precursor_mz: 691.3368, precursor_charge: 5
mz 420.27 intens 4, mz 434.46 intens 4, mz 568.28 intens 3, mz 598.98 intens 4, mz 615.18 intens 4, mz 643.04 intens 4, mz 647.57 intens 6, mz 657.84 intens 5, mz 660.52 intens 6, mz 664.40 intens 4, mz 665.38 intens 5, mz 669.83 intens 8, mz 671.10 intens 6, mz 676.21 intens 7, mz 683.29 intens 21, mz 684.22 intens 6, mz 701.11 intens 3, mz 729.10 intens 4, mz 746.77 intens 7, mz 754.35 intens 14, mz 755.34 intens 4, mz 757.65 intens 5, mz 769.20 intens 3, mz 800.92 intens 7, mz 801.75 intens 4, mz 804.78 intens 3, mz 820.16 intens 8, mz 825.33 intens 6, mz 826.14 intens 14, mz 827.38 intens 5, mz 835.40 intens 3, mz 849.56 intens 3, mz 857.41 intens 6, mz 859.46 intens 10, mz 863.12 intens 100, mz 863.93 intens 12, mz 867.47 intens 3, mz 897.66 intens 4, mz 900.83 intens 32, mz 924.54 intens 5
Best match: SLH(+57.02)TLFGDKLC(+57.02)AIPNLRENYGELADC(+57.02)C(+57.02)TK (confidence 15%); else (+57.02)-SLHTLFGDKLC(+57.02)AIPNLRENYGELADC(+57.02)C(+57.02)TK (confidence 10%); else SLHTLFGD(+57.02)KLC(+57.02)AIPNLRENYGELADC(+57.02)C(+57.02)TK (confidence 5%)
The fragments leave the site open.
Observed mass: 3451.648 Da
Peaks accounted for (first sequence): 568.28 is y4; 683.29 is y5; 684.22 is y5 M+1; 754.35 is y6; 755.34 is y6 M+1; 820.16 is b21+++; 863.12 is b15++; 867.47 is y7; 900.83 is b23+++

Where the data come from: The sample is from Mus musculus. The sample: strain: BALB/c; material: cochlea. The sample was digested using trypsin. Spectra were acquired by CID fragmentation; the instrument was LTQ Orbitrap Velos. MS2 resolution: low (0.5 m/z tolerance).